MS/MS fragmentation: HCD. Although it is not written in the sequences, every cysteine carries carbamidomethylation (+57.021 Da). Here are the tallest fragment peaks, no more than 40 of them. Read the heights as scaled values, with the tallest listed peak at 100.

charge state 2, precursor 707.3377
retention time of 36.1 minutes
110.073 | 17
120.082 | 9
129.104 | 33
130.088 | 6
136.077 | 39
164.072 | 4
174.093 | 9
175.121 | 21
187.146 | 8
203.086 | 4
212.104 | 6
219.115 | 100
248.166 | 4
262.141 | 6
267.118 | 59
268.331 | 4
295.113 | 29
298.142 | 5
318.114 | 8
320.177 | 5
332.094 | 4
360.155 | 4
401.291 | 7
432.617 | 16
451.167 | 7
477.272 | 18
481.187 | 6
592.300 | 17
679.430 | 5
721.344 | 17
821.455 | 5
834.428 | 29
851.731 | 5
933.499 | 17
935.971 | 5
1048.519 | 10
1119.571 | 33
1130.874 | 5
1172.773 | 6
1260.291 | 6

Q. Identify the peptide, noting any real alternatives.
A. YMADVLEDSKDK
Probability: 0.99
Also possible: n/a

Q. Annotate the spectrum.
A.
y2	262.14
y4	477.27
y5	592.30
y6	721.34
y7	834.43
y8	933.50
y9	1048.52
y10	1119.57
b2	295.11
y1-H2O	129.10
y1-NH3	130.09
a2	267.12
int. MA	203.09
int. MAD	318.11
imm. Y	136.08

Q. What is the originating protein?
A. V-type proton ATPase subunit C 1 (ATP6V1C1, P21283), residues 75 to 86.